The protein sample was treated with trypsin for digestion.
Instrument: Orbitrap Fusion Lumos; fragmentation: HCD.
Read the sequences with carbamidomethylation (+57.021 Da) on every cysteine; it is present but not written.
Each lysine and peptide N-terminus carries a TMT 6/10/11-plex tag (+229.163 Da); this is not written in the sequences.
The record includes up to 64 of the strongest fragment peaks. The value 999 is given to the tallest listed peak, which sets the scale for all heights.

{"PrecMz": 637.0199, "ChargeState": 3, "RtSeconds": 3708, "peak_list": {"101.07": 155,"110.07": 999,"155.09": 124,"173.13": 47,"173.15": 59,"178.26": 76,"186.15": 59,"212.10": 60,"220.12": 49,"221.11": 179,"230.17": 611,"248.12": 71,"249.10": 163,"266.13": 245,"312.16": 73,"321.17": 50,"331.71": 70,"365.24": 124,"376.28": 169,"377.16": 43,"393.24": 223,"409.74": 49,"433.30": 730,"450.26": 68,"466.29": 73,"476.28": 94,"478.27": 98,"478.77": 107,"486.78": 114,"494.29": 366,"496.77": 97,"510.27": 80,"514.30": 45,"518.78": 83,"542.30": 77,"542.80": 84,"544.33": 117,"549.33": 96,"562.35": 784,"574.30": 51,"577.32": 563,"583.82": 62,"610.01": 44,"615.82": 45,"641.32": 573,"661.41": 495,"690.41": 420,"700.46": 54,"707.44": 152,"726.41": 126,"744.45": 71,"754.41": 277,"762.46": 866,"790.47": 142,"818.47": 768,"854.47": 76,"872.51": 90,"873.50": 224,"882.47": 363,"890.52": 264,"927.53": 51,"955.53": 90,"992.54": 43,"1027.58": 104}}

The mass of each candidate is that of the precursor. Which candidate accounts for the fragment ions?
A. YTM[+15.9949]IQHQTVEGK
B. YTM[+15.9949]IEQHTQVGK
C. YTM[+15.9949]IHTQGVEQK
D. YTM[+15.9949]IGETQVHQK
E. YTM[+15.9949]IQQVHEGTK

A = YTM[+15.9949]IQHQTVEGK.

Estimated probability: 99%
Ions assigned: Imm-H at 110.07; y5 at 762.46; y3 at 562.35; b5-CH4SO at 818.47; y2 at 433.30; whole tag at 230.17; b3 at 641.32; b3-CH4SO at 577.32; y4 at 661.41; b4-CH4SO at 690.41; b2 at 494.29; b5 at 882.47; b4 at 754.41; y6 at 890.52; internal QH at 266.13; y6-NH3 at 873.50; b1 at 393.24; y1 at 376.28; Imm-Q at 101.07; a4 at 726.41; a1 at 365.24; y3-H2O at 544.33; y7 at 1027.58; b2-H2O at 476.28; y6-H2O at 872.51; b6-CH4SO at 955.53; b6²⁺ at 510.27; a5 at 854.47; a2 at 466.29; y5-H2O at 744.45; b7²⁺ at 574.30; y7²⁺ at 514.30; b8-H2O²⁺ at 615.82